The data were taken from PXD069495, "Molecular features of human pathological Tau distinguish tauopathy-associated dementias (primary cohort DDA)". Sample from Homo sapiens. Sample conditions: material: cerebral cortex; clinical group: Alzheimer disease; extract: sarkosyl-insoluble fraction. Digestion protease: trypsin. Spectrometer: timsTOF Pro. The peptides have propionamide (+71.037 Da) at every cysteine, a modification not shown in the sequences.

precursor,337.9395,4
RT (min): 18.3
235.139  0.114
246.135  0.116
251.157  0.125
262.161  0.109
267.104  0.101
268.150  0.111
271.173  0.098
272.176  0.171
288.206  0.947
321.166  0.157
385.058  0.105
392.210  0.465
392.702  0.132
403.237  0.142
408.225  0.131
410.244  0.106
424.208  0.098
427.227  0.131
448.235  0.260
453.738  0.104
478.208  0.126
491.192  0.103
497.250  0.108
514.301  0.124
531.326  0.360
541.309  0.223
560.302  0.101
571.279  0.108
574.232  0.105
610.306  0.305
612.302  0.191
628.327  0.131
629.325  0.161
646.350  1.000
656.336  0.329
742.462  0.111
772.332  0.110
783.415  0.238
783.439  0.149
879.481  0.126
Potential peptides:
- PLQNLHDKDLR, probability 99%
Calculated mass: 1347.7259 Da
Precursor error: +2.2 ppm
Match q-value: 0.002
Species: Homo sapiens
Termini: one end was not made by the enzyme
Order not fixed by the main ion series: P1-L5, L10-R11
Ions assigned: {"y2-NH3": 271.173, "y2": 288.206, "y6++": 392.210, "y3": 403.237, "y8-NH3++": 497.250, "y4-NH3": 514.301, "y4": 531.326, "y5-NH3": 629.325, "y5": 646.350, "y6": 783.415, "y7-NH3": 879.481}